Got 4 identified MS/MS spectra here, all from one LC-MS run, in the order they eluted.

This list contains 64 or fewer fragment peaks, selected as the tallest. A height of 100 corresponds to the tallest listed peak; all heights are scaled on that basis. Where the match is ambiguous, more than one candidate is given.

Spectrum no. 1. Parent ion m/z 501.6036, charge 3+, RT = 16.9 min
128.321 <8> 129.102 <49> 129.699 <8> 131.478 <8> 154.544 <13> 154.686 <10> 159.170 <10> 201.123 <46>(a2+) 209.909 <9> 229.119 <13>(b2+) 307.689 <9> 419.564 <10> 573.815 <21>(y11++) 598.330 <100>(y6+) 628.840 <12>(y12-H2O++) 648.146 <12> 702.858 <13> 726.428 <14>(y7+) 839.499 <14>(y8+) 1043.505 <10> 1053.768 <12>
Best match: VEQSGYIKPGTAPR (probable)
Precursor error: +0.1 ppm; Explained intensity: 55%; Backbone bonds with an ion: 5 of 13; From protein: Uncharacterized protein (ANN_00967, A0ABQ8TWA4); Protein positions: 21-34; Measured neutral mass: 1501.789 Da

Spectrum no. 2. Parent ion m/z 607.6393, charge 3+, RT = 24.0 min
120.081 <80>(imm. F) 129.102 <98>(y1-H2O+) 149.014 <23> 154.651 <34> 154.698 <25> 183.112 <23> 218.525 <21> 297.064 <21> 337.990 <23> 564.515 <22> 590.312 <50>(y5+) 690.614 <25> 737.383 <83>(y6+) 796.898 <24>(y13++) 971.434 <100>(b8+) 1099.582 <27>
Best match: EVDRLEDNLFGEKEK (probable)
Precursor error: +0.5 ppm; Explained intensity: 64%; Backbone bonds with an ion: 4 of 14; From protein: Per a 7.02 allergen (A0A2P0XIF1); Protein positions: 252-266; Measured neutral mass: 1819.896 Da

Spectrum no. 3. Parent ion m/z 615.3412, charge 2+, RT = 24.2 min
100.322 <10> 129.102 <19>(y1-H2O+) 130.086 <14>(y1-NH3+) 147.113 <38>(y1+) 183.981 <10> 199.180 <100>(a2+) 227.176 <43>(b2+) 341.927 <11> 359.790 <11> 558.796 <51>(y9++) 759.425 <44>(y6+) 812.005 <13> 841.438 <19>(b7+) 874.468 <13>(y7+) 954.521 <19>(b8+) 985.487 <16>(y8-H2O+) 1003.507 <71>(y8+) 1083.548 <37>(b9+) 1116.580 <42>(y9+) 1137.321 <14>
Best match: ILEDVRDLEK (secure)
Precursor error: +1.2 ppm; Explained intensity: 89%; Backbone bonds with an ion: 7 of 9; Measured neutral mass: 1228.668 Da

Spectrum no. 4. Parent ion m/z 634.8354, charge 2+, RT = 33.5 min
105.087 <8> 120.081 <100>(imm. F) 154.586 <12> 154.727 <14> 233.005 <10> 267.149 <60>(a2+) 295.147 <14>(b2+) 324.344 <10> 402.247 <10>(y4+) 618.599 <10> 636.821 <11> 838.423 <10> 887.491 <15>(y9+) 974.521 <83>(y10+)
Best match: FFSGSELVVAGR (probable)
Precursor error: +0.1 ppm; Explained intensity: 77%; Backbone bonds with an ion: 3 of 11; From protein: VWFA domain-containing protein (ANN_17809, A0ABQ8SU03); Protein positions: 845-856; Measured neutral mass: 1267.656 Da

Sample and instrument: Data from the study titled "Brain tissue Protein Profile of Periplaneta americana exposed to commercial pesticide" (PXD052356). Sample from Periplaneta americana. Proteome of brain tissue from American cockroaches killed by exposure to a commercial pesticide (Laxman Rekha) was profiled to identify proteins expressed under pesticide stress. A single pooled brain lysate from treated insects was analysed. The sample: material: brain tissue; treatment: commercial pesticide (Laxman Rekha). Protease: trypsin. Spectra were recorded on Q Exactive using HCD fragmentation.